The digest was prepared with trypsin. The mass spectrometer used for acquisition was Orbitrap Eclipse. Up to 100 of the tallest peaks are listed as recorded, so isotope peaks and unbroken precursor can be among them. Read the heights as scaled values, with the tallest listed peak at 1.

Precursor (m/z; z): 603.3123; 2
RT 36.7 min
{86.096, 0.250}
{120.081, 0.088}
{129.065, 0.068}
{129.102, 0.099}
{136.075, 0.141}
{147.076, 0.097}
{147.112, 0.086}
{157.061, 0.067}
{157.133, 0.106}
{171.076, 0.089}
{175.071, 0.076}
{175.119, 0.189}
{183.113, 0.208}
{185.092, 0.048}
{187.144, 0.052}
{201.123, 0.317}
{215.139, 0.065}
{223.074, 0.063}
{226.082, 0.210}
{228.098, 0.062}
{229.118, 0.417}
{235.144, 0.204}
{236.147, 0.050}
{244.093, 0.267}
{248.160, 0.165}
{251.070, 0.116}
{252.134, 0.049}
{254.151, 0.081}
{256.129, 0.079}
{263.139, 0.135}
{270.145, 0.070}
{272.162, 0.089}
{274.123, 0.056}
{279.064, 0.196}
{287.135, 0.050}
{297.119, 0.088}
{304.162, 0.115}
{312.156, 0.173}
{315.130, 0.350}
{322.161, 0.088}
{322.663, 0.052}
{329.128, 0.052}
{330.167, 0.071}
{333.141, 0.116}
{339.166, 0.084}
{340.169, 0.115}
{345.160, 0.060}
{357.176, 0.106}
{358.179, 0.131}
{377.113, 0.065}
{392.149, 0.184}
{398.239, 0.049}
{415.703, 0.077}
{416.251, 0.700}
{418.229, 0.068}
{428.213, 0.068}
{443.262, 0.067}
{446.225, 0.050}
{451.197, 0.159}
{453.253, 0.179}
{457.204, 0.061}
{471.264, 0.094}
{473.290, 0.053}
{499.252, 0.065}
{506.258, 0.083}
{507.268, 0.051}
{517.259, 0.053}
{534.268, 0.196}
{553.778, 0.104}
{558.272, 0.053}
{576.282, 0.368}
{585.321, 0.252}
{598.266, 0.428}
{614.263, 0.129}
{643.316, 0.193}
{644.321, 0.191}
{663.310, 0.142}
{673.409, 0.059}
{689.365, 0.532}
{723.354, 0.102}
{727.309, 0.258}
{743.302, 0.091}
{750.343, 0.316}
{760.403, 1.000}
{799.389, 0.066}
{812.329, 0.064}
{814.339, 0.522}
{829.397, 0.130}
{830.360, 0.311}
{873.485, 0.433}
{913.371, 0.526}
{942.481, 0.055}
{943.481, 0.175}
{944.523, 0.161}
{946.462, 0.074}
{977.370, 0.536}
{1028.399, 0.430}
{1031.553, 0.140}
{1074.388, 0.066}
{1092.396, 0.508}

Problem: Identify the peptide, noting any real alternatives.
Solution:
#1 SSSALALC[Carbamidomethyl]PATK [0.99]

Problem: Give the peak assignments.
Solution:
mz,ion
86.096,imm. L/I
129.102,y1-H2O
147.076,a2
147.112,y1
157.061,b2-H2O
175.071,b2
244.093,b3-H2O
248.160,y2
252.134,int. PAT-H2O
254.151,int. SAL-H2O
270.145,int. PAT
272.162,int. SAL
315.130,b4-H2O
329.128,int. C[Carbamidomethyl]PA
333.141,b4
345.160,int. ALC[Carbamidomethyl]
398.239,y4-H2O
416.251,y4
418.229,a5
428.213,b5-H2O
446.225,b5
499.252,b6-H2O
517.259,b6
558.272,y5-H2O
576.282,y5
689.365,y6
760.403,y7
873.485,y8
944.523,y9
1031.553,y10
Further peaks fit a co-eluting peptide: LDM[Oxidation]SEYM[Oxidation]ER, charge 2, m/z 603.24; its peaks: y1 175.119, b2 229.118, y2 304.162, y3 451.197, y4 614.263, y5 743.302, y7 977.370, y8 1092.396